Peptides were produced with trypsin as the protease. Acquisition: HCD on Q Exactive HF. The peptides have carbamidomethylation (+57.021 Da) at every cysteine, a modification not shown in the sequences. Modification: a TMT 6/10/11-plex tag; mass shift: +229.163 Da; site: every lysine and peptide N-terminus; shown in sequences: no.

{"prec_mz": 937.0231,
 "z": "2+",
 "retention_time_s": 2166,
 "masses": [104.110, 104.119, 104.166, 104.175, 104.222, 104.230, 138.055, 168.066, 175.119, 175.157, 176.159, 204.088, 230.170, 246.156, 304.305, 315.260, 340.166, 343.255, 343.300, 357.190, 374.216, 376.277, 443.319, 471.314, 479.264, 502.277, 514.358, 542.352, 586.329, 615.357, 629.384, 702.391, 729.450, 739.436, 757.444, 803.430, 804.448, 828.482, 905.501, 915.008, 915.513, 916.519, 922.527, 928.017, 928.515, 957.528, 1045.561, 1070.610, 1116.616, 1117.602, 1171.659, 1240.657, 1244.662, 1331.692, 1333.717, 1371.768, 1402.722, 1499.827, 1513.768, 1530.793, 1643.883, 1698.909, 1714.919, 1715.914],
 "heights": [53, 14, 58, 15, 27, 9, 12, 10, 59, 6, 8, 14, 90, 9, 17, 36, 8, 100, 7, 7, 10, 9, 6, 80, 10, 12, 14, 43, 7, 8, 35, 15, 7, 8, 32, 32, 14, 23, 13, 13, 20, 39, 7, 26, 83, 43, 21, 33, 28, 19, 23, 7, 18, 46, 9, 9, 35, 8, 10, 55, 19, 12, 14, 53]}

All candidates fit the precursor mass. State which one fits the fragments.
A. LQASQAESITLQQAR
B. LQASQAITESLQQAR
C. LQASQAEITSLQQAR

C - LQASQAEITSLQQAR. Ion types: b and y; matched: 22 for A, 22 for B and 26 for C.

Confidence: 99%
Peak labels: 175.119 = y1, 246.156 = y2, 374.216 = y3, 502.277 = y4, 615.357 = y5, 702.391 = y6, 803.430 = y7, 916.519 = y8, 1045.561 = y9, 1116.616 = y10, 1244.662 = y11, 1331.692 = y12, 1402.722 = y13, 1530.793 = y14, 343.255 = b1, 471.314 = b2, 542.352 = b3, 629.384 = b4, 757.444 = b5, 828.482 = b6, 957.528 = b7, 1070.610 = b8, 1171.659 = b9, 1371.768 = b11, 1499.827 = b12, 1698.909 = b14, 357.190 = y3-NH3, 1513.768 = y14-NH3, 739.436 = b5-H2O, 315.260 = a1, 443.319 = a2, 514.358 = a3, 729.450 = a5, 928.017 = prec-H2O++, 928.515 = prec-NH3++, 230.170 = whole tag